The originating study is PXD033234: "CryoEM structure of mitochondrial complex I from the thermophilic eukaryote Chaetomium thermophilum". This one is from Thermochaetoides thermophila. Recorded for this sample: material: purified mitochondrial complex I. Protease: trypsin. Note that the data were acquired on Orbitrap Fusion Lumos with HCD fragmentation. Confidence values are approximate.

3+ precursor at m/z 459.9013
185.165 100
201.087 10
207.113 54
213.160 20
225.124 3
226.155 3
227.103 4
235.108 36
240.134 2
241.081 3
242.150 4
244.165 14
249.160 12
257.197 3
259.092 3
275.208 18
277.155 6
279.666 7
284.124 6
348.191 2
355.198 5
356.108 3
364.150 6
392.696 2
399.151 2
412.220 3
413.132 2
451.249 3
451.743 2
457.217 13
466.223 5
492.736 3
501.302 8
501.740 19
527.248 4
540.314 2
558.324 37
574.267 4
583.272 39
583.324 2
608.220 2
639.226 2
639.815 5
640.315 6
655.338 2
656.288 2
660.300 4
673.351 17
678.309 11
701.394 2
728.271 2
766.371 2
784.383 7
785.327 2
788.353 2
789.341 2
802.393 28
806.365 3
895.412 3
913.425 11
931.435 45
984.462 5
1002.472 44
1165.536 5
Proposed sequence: VIYAEEDGPEKK
Assignment confidence: 99%
Also possible: -
Mods: none; Chemical formula: C61H96N14O22; Error: -0.2 ppm; Bonds covered: 9 of 11; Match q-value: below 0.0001; From protein: Endonuclease (CTHT_0069470, G0SHB9); Position in protein: 266-277; Protein's organism: Chaetomium thermophilum; Neutral mass: 1376.682 Da; Residues the ladder does not order: P9-E10
Matched peaks:
  185.17 a2
  207.11 internal YA-CO
  931.44 y8
  1002.47 y9
  583.27 y10 2+
  558.32 y5
  235.11 internal YA
  802.39 y7
  213.16 b2
  501.74 y9 2+
  275.21 y2
  673.35 y6
  457.22 y8-H2O 2+
  249.16 internal IY-CO
  913.43 y8-H2O
  201.09 internal AE
  501.30 y4
  784.38 y7-H2O
  279.67 y5 2+
  277.16 internal IY
  364.15 internal YAE
  640.32 y11 2+ 13C
  284.12 internal GPE
  1165.54 y10
  355.20 internal PEK
  466.22 y8 2+
  639.82 y11 2+
  984.46 y9-H2O
  574.27 y10-H2O 2+
  242.15 y4-H2O 2+
  227.10 internal PE
  412.22 internal GPEK
  492.74 y9-H2O 2+
  241.08 internal EE-H2O
  259.09 internal EE
  257.20 y2-H2O
  399.15 internal EDGP
  392.70 y7-H2O 2+
  348.19 internal IYA
  540.31 y5-H2O
  655.34 y6-H2O